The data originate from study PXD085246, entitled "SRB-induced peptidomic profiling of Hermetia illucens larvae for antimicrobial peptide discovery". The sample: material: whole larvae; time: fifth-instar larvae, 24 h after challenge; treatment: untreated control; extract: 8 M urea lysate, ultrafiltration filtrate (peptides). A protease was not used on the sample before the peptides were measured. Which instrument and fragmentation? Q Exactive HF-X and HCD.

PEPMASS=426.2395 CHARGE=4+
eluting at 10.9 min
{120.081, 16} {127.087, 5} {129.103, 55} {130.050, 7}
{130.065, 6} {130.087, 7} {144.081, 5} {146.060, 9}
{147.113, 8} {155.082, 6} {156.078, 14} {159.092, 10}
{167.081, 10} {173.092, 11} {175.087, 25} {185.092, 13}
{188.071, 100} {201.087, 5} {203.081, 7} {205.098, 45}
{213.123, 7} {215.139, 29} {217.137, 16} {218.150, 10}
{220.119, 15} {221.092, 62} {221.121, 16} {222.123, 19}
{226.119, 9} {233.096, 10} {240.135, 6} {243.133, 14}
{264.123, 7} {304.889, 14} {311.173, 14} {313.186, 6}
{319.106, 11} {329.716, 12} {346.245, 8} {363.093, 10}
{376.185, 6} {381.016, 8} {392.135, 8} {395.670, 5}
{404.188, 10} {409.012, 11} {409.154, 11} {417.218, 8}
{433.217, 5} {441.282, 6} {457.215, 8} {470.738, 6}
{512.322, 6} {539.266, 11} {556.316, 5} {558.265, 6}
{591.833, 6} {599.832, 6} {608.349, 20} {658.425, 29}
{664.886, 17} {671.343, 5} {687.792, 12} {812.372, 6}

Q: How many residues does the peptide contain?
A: Residues: 15.

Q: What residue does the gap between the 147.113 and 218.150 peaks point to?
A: The residue mass of alanine (A) is 71.037, which matches the gap of 71.037.

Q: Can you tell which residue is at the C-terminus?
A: Lysine (K)

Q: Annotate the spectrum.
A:
y1-H2O	129.103
y1-NH3	130.087
y1	147.113
a2	215.139
y2	218.150
b2	243.133
y6++	329.716
y3	346.245
y11-NH3++	599.832
y11++	608.349
y6	658.425
y12++	664.886

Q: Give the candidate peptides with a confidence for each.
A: LEMIGRNETPSKKAK [99%]

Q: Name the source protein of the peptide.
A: Myofilin (HERILL_LOCUS15006, A0A7R8V4S6), residues 6 to 20.

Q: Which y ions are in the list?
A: y1, y2, y3, y6, y11 and y12.

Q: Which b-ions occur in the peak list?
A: b2.